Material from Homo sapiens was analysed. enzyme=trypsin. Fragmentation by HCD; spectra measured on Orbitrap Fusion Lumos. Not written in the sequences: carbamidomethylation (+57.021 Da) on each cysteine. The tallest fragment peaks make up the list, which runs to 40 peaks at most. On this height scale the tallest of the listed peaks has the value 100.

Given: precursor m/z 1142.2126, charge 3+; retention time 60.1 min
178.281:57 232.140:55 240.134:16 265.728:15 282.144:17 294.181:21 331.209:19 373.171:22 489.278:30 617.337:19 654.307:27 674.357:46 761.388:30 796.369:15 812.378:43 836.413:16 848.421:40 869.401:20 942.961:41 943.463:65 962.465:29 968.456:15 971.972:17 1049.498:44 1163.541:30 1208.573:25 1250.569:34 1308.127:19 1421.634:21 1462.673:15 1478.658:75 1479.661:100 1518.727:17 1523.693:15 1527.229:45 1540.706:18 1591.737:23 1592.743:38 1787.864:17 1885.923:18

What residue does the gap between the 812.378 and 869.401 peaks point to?
The observed gap, 57.023, agrees with the residue mass of glycine (G), 57.021.

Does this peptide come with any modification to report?
No reportable modification.

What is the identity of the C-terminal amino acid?
R = arginine.

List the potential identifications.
{"GTVDPPSSAGPLETSSGPPVLGGNSNSNSSGGAGTVGR": 0.99}

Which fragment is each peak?
- y2, 232.14
- y3, 331.21
- y5, 489.28
- y7, 617.34
- y8, 674.36
- y9, 761.39
- y10, 848.42
- y11, 962.47
- y12, 1049.50
- y13, 1163.54
- y14, 1250.57
- y16, 1421.63
- y17, 1478.66
- y18, 1591.74
- y18^2, 796.37
- y20, 1787.86
- y21^2, 942.96
- b4, 373.17
- b7, 654.31
- b9, 812.38
- b10, 869.40
- b13, 1208.57
- b17, 1540.71
- b3-H2O, 240.13
- int PPS, 282.14
- int PPV, 294.18
- y21^2 M+1, 943.46
- y17 M+1, 1479.66
- y18 M+1, 1592.74

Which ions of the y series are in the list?
y2, y3, y5, y7, y8, y9, y10, y11, y12, y13, y14, y16, y17, y18, y20 and y21.